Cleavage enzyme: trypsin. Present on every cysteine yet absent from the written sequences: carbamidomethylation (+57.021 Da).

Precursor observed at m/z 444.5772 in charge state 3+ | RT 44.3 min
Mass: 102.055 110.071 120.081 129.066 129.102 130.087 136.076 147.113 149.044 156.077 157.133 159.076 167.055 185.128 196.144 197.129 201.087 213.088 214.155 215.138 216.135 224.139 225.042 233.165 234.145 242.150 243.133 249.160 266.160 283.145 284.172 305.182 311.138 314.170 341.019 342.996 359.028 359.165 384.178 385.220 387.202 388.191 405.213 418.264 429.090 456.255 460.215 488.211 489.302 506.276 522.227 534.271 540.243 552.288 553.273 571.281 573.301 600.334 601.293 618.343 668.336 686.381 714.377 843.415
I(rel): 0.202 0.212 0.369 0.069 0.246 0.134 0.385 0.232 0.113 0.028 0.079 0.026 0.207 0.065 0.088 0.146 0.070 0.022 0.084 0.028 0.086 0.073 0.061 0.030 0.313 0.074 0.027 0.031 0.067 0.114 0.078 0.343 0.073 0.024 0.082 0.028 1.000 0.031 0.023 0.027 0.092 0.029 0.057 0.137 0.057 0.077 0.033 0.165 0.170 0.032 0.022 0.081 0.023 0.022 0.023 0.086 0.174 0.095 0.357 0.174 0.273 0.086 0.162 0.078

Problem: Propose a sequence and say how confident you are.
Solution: SDRELLEAIASK, confident

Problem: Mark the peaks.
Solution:
601.29: b5
305.18: y3
234.15: y2
129.10: y1-H2O
147.11: y1
102.06: Imm-E
573.30: a5
618.34: y6
489.30: y5
488.21: b4
714.38: b6
418.26: y4
130.09: y1-NH3
600.33: y6-H2O
216.14: y2-H2O
686.38: a6
843.42: b7
460.22: a4
359.17: b3
314.17: internal LEA